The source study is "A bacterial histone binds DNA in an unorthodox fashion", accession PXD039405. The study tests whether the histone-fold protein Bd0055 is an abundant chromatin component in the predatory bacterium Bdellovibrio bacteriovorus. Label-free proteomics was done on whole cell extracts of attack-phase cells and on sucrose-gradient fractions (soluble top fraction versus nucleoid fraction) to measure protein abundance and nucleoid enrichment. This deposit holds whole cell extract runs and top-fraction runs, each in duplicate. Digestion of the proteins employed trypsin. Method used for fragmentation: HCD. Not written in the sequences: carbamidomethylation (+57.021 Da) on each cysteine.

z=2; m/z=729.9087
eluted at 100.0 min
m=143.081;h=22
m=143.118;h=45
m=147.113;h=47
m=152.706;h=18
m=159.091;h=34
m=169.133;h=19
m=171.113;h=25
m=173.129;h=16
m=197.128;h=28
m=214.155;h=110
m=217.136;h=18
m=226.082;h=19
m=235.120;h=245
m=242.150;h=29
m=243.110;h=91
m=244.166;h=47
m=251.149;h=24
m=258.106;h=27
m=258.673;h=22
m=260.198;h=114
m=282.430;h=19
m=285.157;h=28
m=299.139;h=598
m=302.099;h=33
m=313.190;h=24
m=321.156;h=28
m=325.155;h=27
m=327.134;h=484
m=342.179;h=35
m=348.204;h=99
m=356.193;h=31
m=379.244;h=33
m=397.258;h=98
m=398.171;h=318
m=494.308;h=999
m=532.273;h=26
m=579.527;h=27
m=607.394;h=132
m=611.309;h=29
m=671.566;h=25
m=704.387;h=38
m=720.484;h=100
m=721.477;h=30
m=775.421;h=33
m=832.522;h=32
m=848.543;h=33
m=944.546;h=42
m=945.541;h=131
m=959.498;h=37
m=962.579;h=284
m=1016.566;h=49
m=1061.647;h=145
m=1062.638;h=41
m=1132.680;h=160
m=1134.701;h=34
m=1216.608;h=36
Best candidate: YYAVNQIIPHLK (almost certain, 99%)
Modified residues: none; Chemical formula: C70H107N17O17; Precursor mass error: -0.2 ppm; Intensity explained: 83%; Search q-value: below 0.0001; From protein: Protein translocase subunit SecA (secA, Q6MR29); Protein's organism: Bdellovibrio bacteriovorus
Ions assigned: [(143.12, "internal AV-CO"), (147.11, "y1"), (171.11, "internal AV"), (214.16, "internal QI-CO"), (235.12, "internal PH"), (242.15, "internal QI"), (243.11, "internal NQ"), (251.15, "internal HL"), (260.20, "y2"), (285.16, "internal AVN"), (299.14, "a2"), (327.13, "b2"), (342.18, "internal VNQ"), (348.20, "internal IPH"), (356.19, "internal NQI"), (379.24, "y3-H2O"), (397.26, "y3"), (398.17, "b3"), (494.31, "y4"), (607.39, "y5"), (720.48, "y6"), (848.54, "y7"), (945.54, "y8-NH3"), (962.58, "y8"), (1061.65, "y9"), (1132.68, "y10")]